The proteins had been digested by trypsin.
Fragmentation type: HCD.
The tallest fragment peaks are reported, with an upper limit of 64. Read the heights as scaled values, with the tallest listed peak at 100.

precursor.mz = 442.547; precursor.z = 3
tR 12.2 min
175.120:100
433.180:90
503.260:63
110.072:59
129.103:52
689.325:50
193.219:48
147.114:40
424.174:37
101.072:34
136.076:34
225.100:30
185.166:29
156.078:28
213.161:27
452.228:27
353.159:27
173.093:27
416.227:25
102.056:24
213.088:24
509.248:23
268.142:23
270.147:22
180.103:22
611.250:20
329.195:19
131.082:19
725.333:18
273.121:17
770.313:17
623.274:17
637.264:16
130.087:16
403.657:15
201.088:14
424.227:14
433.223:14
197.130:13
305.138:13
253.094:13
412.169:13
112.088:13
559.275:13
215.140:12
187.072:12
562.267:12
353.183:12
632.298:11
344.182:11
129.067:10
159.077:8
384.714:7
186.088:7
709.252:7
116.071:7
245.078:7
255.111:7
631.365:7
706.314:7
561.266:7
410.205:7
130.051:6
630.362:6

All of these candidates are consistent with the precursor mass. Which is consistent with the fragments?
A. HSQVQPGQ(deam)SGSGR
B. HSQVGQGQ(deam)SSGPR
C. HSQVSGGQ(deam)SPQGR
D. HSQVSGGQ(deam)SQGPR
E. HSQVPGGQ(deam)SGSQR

Option: B; peptide: HSQVGQGQ(deam)SSGPR.

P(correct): 0.99
Fragment ions:
y1 175.120
y5 503.260
Imm-H 110.072
y7 689.325
Imm-Q 101.072
b2 225.100
b4 452.228
b3 353.159
y4 416.227
b5 509.248
y3 329.195
Imm-R-NH3 112.088
y6 632.298